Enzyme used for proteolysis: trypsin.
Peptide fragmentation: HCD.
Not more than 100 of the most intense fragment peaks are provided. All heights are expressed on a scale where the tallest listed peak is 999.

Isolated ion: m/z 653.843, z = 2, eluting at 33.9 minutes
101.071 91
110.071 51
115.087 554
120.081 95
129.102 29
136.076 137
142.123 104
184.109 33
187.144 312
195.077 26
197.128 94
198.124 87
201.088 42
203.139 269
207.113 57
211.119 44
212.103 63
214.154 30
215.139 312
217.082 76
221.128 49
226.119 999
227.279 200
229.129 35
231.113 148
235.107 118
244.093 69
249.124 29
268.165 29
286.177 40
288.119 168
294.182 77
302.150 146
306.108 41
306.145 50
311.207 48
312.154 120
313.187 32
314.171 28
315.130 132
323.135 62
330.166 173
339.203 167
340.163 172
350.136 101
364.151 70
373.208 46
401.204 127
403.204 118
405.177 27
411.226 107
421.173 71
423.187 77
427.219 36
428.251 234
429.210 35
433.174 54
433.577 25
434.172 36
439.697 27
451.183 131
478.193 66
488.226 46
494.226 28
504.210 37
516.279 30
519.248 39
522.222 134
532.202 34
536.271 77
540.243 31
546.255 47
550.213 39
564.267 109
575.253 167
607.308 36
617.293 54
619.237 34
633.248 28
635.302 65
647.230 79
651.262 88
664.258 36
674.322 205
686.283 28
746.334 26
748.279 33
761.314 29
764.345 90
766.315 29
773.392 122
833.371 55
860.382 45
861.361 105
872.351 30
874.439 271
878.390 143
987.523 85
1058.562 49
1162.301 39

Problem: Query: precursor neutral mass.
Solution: 1305.671 Da; that is (m/z − 1.00728) times 2.

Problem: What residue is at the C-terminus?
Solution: R = arginine.

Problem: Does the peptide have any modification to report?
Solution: Negative.

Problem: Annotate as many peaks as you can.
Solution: y4 403.204 | y6 575.253 | y7 674.322 | y8 773.392 | y9 874.439 | y10 987.523 | y11 1058.562 | b2 249.124 | y9-NH3++ 429.210 | b2-H2O 231.113 | b3-H2O 302.150 | b5-H2O 516.279 | a2 221.128 | immonium F 120.081

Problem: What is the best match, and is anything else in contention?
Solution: FTALTVVGDGNGR
Confidence: very high
Next best: none in contention

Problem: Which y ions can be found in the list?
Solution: y4, y6, y7, y8, y9, y10 and y11.

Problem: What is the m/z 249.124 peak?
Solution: The peak at m/z 249.124 comes from b2, that is, the first 2 residues (FT), charge 1+.

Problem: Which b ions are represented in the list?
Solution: b2.